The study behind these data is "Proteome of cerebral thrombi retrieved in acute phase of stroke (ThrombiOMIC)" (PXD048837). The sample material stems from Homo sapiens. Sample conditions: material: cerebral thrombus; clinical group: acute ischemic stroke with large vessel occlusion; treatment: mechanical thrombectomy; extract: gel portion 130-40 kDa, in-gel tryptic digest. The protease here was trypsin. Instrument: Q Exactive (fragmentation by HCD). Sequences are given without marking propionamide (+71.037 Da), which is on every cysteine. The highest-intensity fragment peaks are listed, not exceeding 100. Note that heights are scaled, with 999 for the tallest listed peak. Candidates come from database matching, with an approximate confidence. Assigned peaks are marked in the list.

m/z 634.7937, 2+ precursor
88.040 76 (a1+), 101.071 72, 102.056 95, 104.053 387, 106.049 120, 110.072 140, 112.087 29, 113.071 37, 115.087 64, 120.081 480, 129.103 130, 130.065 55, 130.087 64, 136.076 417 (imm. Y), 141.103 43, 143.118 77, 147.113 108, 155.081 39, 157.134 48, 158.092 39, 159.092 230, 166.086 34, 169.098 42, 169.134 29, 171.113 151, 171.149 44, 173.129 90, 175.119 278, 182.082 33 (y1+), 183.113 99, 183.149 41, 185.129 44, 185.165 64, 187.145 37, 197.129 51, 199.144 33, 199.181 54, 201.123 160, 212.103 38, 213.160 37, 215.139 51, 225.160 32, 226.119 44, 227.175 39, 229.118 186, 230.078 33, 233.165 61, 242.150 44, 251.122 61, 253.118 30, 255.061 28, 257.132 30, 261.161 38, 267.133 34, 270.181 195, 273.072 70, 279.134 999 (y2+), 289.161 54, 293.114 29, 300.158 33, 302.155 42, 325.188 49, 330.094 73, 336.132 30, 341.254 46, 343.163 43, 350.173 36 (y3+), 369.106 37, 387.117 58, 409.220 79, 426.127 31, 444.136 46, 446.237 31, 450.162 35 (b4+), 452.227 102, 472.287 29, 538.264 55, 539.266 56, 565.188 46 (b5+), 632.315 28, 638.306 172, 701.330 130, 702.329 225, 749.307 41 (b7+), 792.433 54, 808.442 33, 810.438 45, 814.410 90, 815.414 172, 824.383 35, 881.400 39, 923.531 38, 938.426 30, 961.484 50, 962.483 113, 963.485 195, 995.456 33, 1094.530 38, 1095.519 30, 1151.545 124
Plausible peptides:
1) DGYNDIAVAAPY (0.99)
PTMs: none | Calculated monoisotopic mass: 1267.5721 Da | Mass error: +0.6 ppm | Cleavages seen: 6 of 11 | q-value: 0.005 | Protein match: Integrin alpha-IIb (ITGA2B, P08514) | Protein positions: 400-411 | Precursor neutral mass: 1267.573 Da | Cleavage: one end was not made by the enzyme | Stretches of unproven order: D1-N4, I6-A7, V8-A9